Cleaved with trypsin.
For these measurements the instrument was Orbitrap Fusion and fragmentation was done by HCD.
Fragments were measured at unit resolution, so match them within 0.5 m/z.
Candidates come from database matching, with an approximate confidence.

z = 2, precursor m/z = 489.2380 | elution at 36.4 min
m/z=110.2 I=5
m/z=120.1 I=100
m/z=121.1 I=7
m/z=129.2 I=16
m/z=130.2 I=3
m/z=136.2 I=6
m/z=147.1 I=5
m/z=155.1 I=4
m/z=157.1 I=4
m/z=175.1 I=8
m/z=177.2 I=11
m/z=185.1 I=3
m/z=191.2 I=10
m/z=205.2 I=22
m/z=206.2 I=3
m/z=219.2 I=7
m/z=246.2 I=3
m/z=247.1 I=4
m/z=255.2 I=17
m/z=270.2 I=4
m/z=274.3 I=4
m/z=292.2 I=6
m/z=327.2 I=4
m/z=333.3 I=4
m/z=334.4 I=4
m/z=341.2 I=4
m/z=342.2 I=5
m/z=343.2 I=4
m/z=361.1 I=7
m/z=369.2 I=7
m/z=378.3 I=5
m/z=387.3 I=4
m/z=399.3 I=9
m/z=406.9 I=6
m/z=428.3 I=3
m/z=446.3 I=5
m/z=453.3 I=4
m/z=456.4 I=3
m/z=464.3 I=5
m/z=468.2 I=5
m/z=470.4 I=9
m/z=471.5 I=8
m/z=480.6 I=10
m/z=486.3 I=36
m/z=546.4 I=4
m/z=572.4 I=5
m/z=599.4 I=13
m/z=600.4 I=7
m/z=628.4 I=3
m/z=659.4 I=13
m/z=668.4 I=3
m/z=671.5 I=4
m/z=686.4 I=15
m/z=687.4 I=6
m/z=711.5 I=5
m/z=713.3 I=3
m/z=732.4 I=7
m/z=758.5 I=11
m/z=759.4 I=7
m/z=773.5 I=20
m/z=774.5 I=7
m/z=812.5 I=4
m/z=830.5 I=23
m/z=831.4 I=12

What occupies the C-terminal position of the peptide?
V (valine).

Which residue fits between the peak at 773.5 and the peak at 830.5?
The spacing of 57.0 matches glycine (G), whose residue mass is 57.0.

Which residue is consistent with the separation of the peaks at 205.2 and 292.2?
The distance between the peaks is 87.0, which fits the residue mass of serine (S), 87.0.

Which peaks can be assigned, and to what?
110.2 is imm H, 177.2 is a2, 205.2 is b2, 255.2 is y2, 274.3 is b3-18, 292.2 is b3, 342.2 is y3, 361.1 is b4-18, 387.3 is y8(2+), 399.3 is y4, 464.3 is a5, 468.2 is y5-18, 480.6 is parent-18(2+), 486.3 is y5, 599.4 is y6, 668.4 is y7-18, 686.4 is y7, 687.4 is y7+i, 773.5 is y8, 774.5 is y8+i, 812.5 is y9-18, 830.5 is y9, 831.4 is y9+i

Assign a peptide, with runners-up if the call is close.
FGSSISGSHV [99%]

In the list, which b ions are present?
b2 and b3.

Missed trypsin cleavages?
None present.

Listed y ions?
y2, y3, y4, y5, y6, y7, y8 and y9.

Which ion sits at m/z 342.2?
Ion y3 is the peak at m/z 342.2: the last 3 residues (SHV), charge 1+.